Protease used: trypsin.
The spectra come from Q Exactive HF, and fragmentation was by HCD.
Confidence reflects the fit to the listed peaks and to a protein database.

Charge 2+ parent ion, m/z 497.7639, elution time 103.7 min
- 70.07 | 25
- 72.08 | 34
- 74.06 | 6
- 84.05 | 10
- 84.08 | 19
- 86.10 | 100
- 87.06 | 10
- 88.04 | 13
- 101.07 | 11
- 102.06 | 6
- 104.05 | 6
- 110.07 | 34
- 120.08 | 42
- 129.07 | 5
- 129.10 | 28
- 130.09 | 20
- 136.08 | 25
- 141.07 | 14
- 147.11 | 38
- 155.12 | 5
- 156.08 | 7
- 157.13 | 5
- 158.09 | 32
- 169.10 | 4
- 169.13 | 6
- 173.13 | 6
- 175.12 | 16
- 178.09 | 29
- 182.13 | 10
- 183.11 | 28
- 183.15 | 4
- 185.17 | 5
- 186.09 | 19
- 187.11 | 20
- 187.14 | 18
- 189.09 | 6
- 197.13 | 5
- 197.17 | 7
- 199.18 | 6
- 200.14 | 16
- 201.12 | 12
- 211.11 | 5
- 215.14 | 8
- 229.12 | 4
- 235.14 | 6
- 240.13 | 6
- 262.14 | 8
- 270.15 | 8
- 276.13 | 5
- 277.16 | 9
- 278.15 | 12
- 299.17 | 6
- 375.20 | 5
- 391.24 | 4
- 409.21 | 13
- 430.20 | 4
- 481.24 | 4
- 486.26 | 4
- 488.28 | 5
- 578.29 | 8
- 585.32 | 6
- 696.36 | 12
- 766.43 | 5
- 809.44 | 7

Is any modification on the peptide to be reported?
The answer is no.

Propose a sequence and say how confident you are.
1) NALSSIFDK [99%]

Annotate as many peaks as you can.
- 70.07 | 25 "n/a"
- 72.08 | 34 "n/a"
- 74.06 | 6 "n/a"
- 84.05 | 10 "n/a"
- 84.08 | 19 "immonium K-NH3"
- 86.10 | 100 "immonium L/I"
- 87.06 | 10 "a(1)"
- 88.04 | 13 "immonium D"
- 101.07 | 11 "n/a"
- 102.06 | 6 "n/a"
- 104.05 | 6 "n/a"
- 110.07 | 34 "n/a"
- 120.08 | 42 "immonium F"
- 129.07 | 5 "n/a"
- 129.10 | 28 "y(1)-H2O"
- 130.09 | 20 "y(1)-NH3"
- 136.08 | 25 "n/a"
- 141.07 | 14 "n/a"
- 147.11 | 38 "y(1)"
- 155.12 | 5 "n/a"
- 156.08 | 7 "n/a"
- 157.13 | 5 "n/a"
- 158.09 | 32 "a(2)"
- 169.10 | 4 "n/a"
- 169.13 | 6 "n/a"
- 173.13 | 6 "n/a"
- 175.12 | 16 "n/a"
- 178.09 | 29 "n/a"
- 182.13 | 10 "n/a"
- 183.11 | 28 "n/a"
- 183.15 | 4 "n/a"
- 185.17 | 5 "n/a"
- 186.09 | 19 "b(2)"
- 187.11 | 20 "n/a"
- 187.14 | 18 "n/a"
- 189.09 | 6 "n/a"
- 197.13 | 5 "n/a"
- 197.17 | 7 "n/a"
- 199.18 | 6 "n/a"
- 200.14 | 16 "n/a"
- 201.12 | 12 "n/a"
- 211.11 | 5 "n/a"
- 215.14 | 8 "n/a"
- 229.12 | 4 "n/a"
- 235.14 | 6 "n/a"
- 240.13 | 6 "n/a"
- 262.14 | 8 "y(2)"
- 270.15 | 8 "n/a"
- 276.13 | 5 "n/a"
- 277.16 | 9 "n/a"
- 278.15 | 12 "n/a"
- 299.17 | 6 "b(3)"
- 375.20 | 5 "n/a"
- 391.24 | 4 "n/a"
- 409.21 | 13 "y(3)"
- 430.20 | 4 "n/a"
- 481.24 | 4 "n/a"
- 486.26 | 4 "n/a"
- 488.28 | 5 "n/a"
- 578.29 | 8 "n/a"
- 585.32 | 6 "n/a"
- 696.36 | 12 "y(6)"
- 766.43 | 5 "n/a"
- 809.44 | 7 "y(7)"